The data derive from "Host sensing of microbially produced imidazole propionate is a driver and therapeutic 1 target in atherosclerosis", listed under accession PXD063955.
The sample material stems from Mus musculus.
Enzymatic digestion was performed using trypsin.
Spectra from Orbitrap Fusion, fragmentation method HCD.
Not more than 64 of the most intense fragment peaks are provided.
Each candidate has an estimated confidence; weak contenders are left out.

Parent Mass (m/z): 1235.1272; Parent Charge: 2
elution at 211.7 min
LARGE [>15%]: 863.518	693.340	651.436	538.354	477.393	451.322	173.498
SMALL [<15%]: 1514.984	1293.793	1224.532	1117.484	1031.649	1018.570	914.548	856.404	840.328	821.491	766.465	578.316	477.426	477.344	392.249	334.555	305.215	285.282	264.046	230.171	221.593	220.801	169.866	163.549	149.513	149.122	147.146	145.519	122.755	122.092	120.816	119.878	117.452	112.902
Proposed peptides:
* [+304.2071]-SGEDYTC[+57.0215]ITFQPDLSK[+304.2071], almost certain
Elemental formula: C96[13C]14H171N21[15N]4O36S | Explained intensity: 42% | Bonds covered: 10 of 15 | Protein: DNA topoisomerase 2-alpha (Top2a, Q01320) | Specificity: one end was not made by the enzyme
Peak assignments: 863.518 [y5] | 693.340 [b4] | 451.322 [y1] | 651.436 [y3] | 538.354 [y2] | 856.404 [b5] | 1117.484 [b7] | 578.316 [b3] | 305.215 [cleaved tag] | 392.249 [b1] | 766.465 [y4]